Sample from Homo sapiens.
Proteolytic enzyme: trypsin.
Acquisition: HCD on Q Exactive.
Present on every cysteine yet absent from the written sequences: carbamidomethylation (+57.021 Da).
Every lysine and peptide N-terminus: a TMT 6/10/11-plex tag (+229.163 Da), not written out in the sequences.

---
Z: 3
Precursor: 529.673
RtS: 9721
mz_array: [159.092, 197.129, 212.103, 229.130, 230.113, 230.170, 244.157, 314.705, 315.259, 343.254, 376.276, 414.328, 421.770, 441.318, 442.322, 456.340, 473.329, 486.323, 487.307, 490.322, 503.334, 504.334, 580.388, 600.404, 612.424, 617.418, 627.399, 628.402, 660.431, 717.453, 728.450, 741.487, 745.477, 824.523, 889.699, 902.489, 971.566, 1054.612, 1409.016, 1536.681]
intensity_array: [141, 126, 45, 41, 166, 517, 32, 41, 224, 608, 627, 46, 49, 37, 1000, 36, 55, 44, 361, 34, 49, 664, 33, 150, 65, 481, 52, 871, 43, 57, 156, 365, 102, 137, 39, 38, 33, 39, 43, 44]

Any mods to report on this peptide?
Negative.

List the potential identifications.
IERTLQIQK
Estimated probability: 98%

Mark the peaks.
376.276 y1; 504.334 y2; 617.418 y3; 745.477 y4; 343.254 b1; 628.402 b3; 314.705 b3++; 421.770 b5++; 486.323 y2-H2O; 487.307 y2-NH3; 244.157 y2-NH3++; 728.450 y4-NH3; 824.523 b5-H2O; 315.259 a1; 600.404 a3; 230.170 tag ion

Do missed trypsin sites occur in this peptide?
Missed after R3; count 1.

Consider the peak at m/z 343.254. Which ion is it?
m/z 343.254 is b1: the first residue (I), charge 1+.

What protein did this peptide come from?
Probable ATP-dependent RNA helicase DDX20 (DDX20, Q9UHI6), residues 479 to 487.